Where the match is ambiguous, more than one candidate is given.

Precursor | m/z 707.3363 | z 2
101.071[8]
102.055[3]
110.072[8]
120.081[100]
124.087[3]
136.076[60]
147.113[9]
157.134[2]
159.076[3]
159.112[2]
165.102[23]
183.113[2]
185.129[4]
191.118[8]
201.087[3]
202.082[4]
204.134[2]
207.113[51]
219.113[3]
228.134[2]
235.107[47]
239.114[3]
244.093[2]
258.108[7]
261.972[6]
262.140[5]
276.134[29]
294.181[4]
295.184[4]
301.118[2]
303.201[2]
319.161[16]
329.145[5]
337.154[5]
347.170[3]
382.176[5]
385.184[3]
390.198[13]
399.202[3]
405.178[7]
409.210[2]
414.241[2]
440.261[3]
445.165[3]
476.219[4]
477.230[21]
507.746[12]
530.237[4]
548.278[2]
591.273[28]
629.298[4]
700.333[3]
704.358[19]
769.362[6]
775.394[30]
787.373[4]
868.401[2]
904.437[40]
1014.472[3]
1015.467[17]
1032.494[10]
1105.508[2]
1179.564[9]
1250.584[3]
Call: YAFQEALNSAGDK 99%
Molecular formula: C62H92N16O22
Intensity explained: 83%
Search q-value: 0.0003
Assignments:
147.113: y1
262.140: y2
319.161: y3
390.198: y4
477.230: y5
591.273: y6
704.358: y7
775.394: y8
904.437: y9
1032.494: y10
1179.564: y11
235.107: b2
382.176: b3
1015.467: y10-NH3
507.746: y10-H2O 2+
207.113: a2
157.134: int AL-CO
159.076: int SA
185.129: int AL
191.118: int AF-CO
201.087: int EA
202.082: int NS
219.113: int AF
228.134: int LN
244.093: int AGD
258.108: int QE
276.134: int FQ
329.145: int QEA
347.170: int AFQ
405.178: int FQE
101.071: imm. Q
102.055: imm. E
120.081: imm. F
136.076: imm. Y
Another precursor seems to contribute: HTFSGVASVESSSGEAFHVGK (3+), giving y2 204.134, b2 239.114, y3 303.201, y4 440.261, b5 530.237, b8 787.373

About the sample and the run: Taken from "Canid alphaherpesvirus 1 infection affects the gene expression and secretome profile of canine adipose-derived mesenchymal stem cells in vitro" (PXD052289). The sample analysed here came from Canis lupus familiaris. The study asks how infection with canid alphaherpesvirus 1 changes canine adipose-derived mesenchymal stem cells. Cells from six donor dogs were left uninfected or infected, and the proteins they secreted into serum-free medium over 48 hours were profiled by label-free LC-MS/MS. Conditions of this sample: material: secretome (conditioned medium) of adipose-derived mesenchymal stem cells; medium: DMEM low glucose. Proteolytic enzyme: trypsin. Acquisition instrument: Q Exactive Plus.